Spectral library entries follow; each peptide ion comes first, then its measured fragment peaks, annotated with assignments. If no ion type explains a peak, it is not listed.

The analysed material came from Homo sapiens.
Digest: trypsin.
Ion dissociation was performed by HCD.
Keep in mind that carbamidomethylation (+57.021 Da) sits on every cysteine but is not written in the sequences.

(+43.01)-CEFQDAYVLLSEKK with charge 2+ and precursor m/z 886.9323
BEGIN PEAKS
120.08  0.15 "immonium F"
129.10  0.40 "y1-H2O"
133.04  0.32 "immonium C(cam)"
136.08  0.10 "immonium Y"
176.05  0.46 "a1"
204.04  1.00 "b1"
244.09  0.12 "internal QD"
275.21  0.33 "y2"
276.13  0.10 "internal FQ"
333.09  0.89 "b2"
350.13  0.14 "internal DAY"
391.16  0.18 "internal FQD"
404.25  0.11 "y3"
449.20  0.19 "internal DAYV"
480.15  0.19 "b3"
491.28  0.61 "y4"
604.37  0.40 "y5"
717.45  0.44 "y6"
723.24  0.13 "b5"
794.28  0.13 "b6"
816.52  0.32 "y7"
979.58  0.31 "y8"
1050.62  0.30 "y9"
1165.64  0.46 "y10"
1276.68  0.20 "y11-NH3"
1293.70  0.21 "y11"
1440.78  0.18 "y12"
1569.82  0.10 "y13"
END PEAKS
How sure: 99%

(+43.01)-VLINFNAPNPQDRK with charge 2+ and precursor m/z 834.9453
BEGIN PEAKS
143.08  0.27 "b1"
147.11  0.12 "y1"
256.17  1.00 "b2"
303.21  0.24 "y2"
341.22  0.13 "internal LIN"
369.25  0.33 "b3"
483.29  0.13 "b4"
630.36  0.16 "b5"
643.35  0.23 "y5"
650.82  0.24 "y11 2+"
707.36  0.24 "y12 2+"
763.91  0.42 "y13 2+"
815.44  0.20 "b7"
826.43  0.31 "prec-NH3 2+"
854.45  0.79 "y7"
925.49  0.27 "y8"
1039.53  0.38 "y9"
1186.60  0.26 "y10"
1283.62  0.15 "y11-NH3"
1300.64  0.56 "y11"
END PEAKS
How sure: 99%

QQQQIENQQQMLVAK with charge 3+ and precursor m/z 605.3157
BEGIN PEAKS
129.10  0.37 "y1-H2O"
130.09  0.22 "y1-NH3"
147.11  0.38 "y1"
218.15  0.97 "y2"
239.11  0.28 "b2-H2O"
240.10  0.69 "b2-NH3"
257.13  0.69 "b2"
317.22  0.61 "y3"
368.16  0.70 "b3-NH3"
385.18  0.44 "b3"
430.30  0.42 "y4"
495.23  0.63 "b4-H2O"
496.22  0.72 "b4-NH3"
499.25  0.20 "internal QQIE"
513.24  1.00 "b4"
561.35  0.66 "y5"
608.32  0.41 "b5-H2O"
609.30  0.69 "b5-NH3"
626.33  0.59 "b5"
672.38  0.37 "y6-NH3"
689.41  0.85 "y6"
737.36  0.27 "b6-H2O"
755.37  0.32 "b6"
800.44  0.41 "y7-NH3"
817.46  0.67 "y7"
1059.57  0.29 "y9"
END PEAKS
How sure: 99%